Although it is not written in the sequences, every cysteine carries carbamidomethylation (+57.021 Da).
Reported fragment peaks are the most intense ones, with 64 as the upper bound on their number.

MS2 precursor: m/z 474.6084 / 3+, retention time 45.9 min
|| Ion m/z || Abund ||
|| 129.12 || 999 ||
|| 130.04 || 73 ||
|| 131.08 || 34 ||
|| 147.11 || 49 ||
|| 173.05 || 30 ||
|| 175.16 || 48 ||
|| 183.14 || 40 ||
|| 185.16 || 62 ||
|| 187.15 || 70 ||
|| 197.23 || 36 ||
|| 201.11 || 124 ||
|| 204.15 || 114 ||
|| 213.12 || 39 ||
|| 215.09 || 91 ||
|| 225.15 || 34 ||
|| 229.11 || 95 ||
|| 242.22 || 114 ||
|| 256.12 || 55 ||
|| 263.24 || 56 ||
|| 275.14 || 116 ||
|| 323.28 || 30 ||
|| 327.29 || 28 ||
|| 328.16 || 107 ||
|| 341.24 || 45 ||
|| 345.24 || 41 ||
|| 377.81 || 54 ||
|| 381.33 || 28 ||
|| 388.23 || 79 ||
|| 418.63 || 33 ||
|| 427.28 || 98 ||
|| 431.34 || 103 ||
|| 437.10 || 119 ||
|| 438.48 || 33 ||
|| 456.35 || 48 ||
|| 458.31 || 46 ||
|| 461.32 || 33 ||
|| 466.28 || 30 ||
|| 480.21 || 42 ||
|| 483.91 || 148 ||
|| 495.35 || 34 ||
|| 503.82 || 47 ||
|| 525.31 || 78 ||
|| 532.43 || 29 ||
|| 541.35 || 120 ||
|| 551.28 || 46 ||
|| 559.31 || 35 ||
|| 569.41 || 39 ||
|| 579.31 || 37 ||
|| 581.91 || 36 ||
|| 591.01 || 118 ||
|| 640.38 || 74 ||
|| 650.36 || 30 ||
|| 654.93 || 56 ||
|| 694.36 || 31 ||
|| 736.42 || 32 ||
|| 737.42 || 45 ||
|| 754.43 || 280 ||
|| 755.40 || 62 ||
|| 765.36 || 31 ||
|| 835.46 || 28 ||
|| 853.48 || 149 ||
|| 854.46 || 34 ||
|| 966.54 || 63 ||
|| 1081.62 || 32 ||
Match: LKVDLVNDHLAGK
Assignment confidence: very strong, 99%
Mods: none; Chemical formula: C63H108N18O19; Precursor mass error: -0.3 ppm; Intensity explained: 69%; Backbone bonds with an ion: 12 of 12; Order not shown by the fragments: none
Peak assignments:
147.11 y1 +K
204.15 y2 +G
275.14 y3 +A
388.23 y4 +L
525.31 y5 +H
640.38 y6 +D
754.43 y7 +N
377.81 y7++
853.48 y8 +V
427.28 y8++
966.54 y9 +L
483.91 y9++
1081.62 y10 +D
591.01 y11++ +V
654.93 y12++ +K
437.10 y12+++
242.22 b2 +LK
341.24 b3 +V
456.35 b4 +D
229.11 b4++
569.41 b5 +L
129.12 y1-H2O
187.15 y2-NH3
736.42 y7-H2O
737.42 y7-NH3
835.46 y8-H2O
225.15 b2-NH3
323.28 b3-H2O
541.35 y10++ or a5
755.40 y7 isotope
854.46 y8 isotope

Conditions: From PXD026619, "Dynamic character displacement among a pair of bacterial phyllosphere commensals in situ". Species in the dataset: Rhizobium sp. Leaf68 and Sphingomonas sp. Leaf257. The peptides come from proteins digested with trypsin. How were the spectra acquired? On Orbitrap Fusion, using HCD. Expect fragment mass errors of up to 0.5 m/z.